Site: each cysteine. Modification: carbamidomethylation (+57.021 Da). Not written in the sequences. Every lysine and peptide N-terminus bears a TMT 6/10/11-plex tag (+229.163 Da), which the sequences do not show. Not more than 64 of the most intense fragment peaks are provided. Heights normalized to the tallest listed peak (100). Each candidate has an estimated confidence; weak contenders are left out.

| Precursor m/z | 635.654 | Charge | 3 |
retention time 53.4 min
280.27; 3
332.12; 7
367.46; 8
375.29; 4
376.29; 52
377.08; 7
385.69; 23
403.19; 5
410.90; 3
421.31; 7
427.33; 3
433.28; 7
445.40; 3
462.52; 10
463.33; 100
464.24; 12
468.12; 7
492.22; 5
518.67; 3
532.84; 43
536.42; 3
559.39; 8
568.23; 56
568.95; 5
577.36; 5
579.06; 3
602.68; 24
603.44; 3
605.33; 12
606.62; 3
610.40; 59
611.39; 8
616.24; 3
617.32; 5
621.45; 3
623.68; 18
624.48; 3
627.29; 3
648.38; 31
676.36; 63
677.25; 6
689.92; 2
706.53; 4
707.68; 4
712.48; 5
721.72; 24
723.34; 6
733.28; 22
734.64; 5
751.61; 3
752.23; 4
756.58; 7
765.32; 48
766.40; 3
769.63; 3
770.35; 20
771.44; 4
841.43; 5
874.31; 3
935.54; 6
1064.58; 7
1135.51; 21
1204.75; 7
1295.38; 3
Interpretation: DFLQSDEACFSK
Confidence in the match: very high, 99%
Modifications: only the fixed ones | Elemental formula: C78[13C]8H131N17[15N]2O27S | Calculated mass: 1903.9392 Da | Explained intensity: 67% | Bond coverage: 9 of 11 | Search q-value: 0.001 | Protein match: E3 ubiquitin-protein ligase ZNF598 (Znf598, Q80YR4) | Taxon: Mus musculus | Measured neutral mass: 1903.940 Da | Residues the ladder does not order: D1-F2, S5-D6
Ions assigned: 376.29 y1, 385.69 y4(2+), 421.31 y5(2+), 463.33 y2, 492.22 b2, 532.84 b7(2+), 559.39 b8-H2O(2+), 568.23 b8(2+), 577.36 a3, 605.33 b3, 610.40 y3, 611.39 y3 isotope, 648.38 b9(2+), 721.72 b10(2+), 733.28 b4, 765.32 b11(2+), 770.35 y4, 771.44 y4 isotope, 841.43 y5, 935.54 b6, 1064.58 b7, 1135.51 b8

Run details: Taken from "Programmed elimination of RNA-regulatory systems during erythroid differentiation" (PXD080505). Species listed for the study: Homo sapiens and Mus musculus. The sample: material: sorted blood reticulocytes; method: TMT multiplexed, SPS-MS3 with FAIMS; fraction: BPRP fraction 03. The enzyme used for digestion was trypsin. Spectra were acquired by CID fragmentation. Expect fragment mass errors of up to 0.5 m/z.